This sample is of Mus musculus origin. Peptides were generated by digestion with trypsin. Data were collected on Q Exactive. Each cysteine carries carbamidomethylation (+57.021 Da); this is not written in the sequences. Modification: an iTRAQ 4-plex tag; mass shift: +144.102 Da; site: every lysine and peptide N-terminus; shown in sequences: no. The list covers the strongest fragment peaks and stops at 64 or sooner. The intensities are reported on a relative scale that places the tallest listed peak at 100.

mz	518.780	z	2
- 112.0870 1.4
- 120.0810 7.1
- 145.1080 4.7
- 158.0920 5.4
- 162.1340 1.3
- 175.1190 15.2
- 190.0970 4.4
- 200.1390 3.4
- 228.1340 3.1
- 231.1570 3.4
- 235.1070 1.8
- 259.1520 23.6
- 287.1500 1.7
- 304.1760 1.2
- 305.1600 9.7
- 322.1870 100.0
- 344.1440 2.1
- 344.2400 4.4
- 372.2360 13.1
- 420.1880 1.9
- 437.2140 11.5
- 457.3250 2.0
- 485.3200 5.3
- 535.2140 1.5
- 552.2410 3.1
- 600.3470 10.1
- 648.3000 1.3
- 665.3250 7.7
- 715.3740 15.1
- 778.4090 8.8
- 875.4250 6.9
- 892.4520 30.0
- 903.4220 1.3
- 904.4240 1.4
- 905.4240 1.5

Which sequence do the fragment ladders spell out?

Precursor m/z = 518.780, charge = 2+, neutral mass = 1035.545 Da.

y ladder as read from the C-terminus, with water plus a proton (19.018) as the base:
y1 175.1190: +156.1012 = R
y2 322.1870: +147.0680 = F
y3 437.2140: +115.0270 = D
y4 552.2410: +115.0270 = D
y5 665.3250: +113.0840 = L/I
y6 778.4090: +113.0840 = L/I
MH+ exceeds the last y ion by 258.14, corresponding to N with the terminal +144.10

b ions read from the N-terminal end; the starting point is a proton (1.007):
b1 259.1520: +258.1447 = N with the terminal +144.10
b2 372.2360: +113.0840 = L/I
b3 485.3200: +113.0840 = L/I
b4 600.3470: +115.0270 = D
b5 715.3740: +115.0270 = D
Taking water and the last b ion from MH+ leaves 303.17 = a gap that may be F + R (this step gives no order)

Match = NILDDFR, mass (calc.) = 1035.547 Da. The masses do not tell L from I, so that choice is not read from the ladders.

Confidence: firm
Assigned peaks:
112.0870 immonium R-NH3
120.0810 immonium F
145.1080 intact tag
158.0920 y1-NH3
175.1190 y1
231.1570 a1
259.1520 b1
304.1760 y2-H2O
305.1600 y2-NH3
322.1870 y2
344.1440 int(LDD)
344.2400 a2
372.2360 b2
420.1880 y3-NH3
437.2140 y3
457.3250 a3
485.3200 b3
535.2140 y4-NH3
552.2410 y4
600.3470 b4
648.3000 y5-NH3
665.3250 y5
715.3740 b5
778.4090 y6